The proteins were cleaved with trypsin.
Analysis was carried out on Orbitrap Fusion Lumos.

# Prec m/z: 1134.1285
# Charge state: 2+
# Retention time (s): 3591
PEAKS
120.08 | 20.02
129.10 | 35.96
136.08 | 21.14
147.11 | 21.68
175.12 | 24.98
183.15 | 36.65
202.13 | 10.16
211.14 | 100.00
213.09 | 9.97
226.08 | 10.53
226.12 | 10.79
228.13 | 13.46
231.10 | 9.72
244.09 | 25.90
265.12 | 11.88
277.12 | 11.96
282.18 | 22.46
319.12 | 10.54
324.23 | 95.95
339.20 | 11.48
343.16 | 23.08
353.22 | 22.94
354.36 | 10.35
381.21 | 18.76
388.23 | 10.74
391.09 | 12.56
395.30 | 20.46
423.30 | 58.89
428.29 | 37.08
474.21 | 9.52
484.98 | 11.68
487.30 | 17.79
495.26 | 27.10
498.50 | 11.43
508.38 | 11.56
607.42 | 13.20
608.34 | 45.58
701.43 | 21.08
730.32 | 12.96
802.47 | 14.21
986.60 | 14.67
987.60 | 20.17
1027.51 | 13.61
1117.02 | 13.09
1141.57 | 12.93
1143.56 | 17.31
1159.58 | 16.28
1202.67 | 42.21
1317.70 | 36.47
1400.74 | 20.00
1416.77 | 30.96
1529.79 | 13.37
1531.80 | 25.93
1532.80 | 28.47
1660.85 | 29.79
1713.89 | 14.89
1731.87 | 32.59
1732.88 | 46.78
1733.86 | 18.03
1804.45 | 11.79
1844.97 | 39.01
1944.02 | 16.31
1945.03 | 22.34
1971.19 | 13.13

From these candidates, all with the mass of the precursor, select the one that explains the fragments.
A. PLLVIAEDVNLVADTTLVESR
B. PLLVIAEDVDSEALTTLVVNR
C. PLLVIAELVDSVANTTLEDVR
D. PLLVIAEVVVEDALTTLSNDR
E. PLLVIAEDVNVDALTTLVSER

Which one? B, PLLVIAEDVDSEALTTLVVNR. Count of matched b and y ions: 12 for A, 18 for B, 10 for C, 10 for D and 12 for E.

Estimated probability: 99%
Explained peaks:
y1	175.12
a2	183.15
b2	211.14
b3	324.23
y3	388.23
a4	395.30
b4	423.30
y4	487.30
b6	607.42
y6	701.43
y7	802.47
y9	986.60
y11	1202.67
y12	1317.70
y13	1416.77
y14	1531.80
y14 13C	1532.80
y15	1660.85
y16-H2O	1713.89
y16	1731.87
y16 13C	1732.88
y17	1844.97
y18	1944.02
y18 13C	1945.03